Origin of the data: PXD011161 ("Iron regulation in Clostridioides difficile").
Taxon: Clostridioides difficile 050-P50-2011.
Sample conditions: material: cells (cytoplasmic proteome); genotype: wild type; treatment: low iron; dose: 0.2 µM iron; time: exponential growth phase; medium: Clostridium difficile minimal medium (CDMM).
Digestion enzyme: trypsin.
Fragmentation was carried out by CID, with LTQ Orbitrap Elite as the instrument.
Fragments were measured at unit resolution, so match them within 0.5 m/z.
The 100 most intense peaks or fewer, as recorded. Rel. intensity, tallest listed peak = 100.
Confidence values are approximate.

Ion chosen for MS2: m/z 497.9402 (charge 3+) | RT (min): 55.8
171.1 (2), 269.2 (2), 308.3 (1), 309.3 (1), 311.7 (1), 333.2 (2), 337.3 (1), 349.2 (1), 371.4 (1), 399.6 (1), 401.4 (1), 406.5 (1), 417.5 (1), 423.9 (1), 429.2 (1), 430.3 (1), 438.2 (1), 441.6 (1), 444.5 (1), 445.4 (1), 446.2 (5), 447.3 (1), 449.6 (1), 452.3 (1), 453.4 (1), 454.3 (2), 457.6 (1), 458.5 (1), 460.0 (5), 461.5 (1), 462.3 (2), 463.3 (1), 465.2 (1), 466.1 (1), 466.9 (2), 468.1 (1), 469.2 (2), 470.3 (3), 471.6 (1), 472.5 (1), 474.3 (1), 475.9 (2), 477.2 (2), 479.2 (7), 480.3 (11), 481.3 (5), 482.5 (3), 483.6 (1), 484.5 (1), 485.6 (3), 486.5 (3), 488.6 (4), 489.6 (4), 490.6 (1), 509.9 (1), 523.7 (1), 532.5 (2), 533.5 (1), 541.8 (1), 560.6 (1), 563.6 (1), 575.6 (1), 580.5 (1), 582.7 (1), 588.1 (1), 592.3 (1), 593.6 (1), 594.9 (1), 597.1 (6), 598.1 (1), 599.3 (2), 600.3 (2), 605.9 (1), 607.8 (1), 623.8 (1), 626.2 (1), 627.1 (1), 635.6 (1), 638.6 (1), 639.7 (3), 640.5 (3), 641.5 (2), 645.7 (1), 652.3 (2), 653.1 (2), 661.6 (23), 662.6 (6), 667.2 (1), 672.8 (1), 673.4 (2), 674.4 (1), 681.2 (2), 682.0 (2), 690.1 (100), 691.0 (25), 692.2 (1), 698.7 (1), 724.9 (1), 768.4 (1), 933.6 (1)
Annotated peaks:
  333.2 y3 +GEK
  446.2 y4 +I
  532.5 y9^2
  597.1 y10^2 +E
  661.6 y11^2 +E
  690.1 y12^2 +G
  171.1 b2 +IG
  447.3 y4 isotope
Peptide call: IGEEVYKNIIGEK, probability 99%
Modifications: none; Chemical formula: C67H110N16O22; Precursor mass error: +0.5 ppm; Matched intensity: 45%; Bond coverage: 6 of 12; Measured neutral mass: 1490.799 Da